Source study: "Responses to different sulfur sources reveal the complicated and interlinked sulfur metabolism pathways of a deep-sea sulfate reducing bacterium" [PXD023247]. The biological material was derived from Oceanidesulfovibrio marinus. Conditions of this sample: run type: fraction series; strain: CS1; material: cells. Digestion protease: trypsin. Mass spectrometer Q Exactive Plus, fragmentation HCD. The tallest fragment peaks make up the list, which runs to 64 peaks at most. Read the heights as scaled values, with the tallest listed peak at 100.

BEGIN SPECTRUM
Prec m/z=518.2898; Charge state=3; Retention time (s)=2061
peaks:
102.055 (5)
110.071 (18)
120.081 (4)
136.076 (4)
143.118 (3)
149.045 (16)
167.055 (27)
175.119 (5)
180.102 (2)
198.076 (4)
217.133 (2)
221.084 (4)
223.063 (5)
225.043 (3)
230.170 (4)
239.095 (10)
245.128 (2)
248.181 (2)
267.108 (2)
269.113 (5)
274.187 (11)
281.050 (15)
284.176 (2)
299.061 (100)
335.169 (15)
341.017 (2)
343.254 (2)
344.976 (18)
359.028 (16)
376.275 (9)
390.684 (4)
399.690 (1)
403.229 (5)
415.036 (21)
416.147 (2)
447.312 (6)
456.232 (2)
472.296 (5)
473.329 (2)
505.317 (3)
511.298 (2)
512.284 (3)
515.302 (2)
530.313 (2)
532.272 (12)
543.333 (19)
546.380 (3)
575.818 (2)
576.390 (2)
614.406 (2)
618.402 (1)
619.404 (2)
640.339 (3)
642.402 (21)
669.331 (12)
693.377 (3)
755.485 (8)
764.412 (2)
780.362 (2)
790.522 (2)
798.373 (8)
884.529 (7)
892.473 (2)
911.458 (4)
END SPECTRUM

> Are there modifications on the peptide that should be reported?
Yes: a TMT 6/10/11-plex tag on the N-terminus.

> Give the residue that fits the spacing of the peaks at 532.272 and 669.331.
The distance between the peaks is 137.059, which fits the residue mass of histidine (H), 137.059.

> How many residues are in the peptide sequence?
11 residues in total.

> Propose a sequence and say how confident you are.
{"(tmt)-LEAVLEHEEVR": "high"}

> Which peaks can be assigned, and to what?
102.055	E immonium
110.071	H immonium
175.119	y1
230.170	whole tag
274.187	y2
335.169	y5²⁺
343.254	b1
390.684	y6-H2O²⁺
399.690	y6²⁺
403.229	y3
456.232	y7²⁺
472.296	b2
511.298	b7²⁺
512.284	precursor-H2O³⁺
532.272	y4
543.333	b3
575.818	b8²⁺
614.406	a4
640.339	b9²⁺
642.402	b4
669.331	y5
755.485	b5
780.362	y6-H2O
798.373	y6
884.529	b6
911.458	y7
Likely interfering peptide: (tmt)-AAGTYAQLVAK(tmt) [z=3] - y1 376.275, y2 447.312, b4 530.313, y3 546.380, b5 693.377, b6 764.412, b7 892.473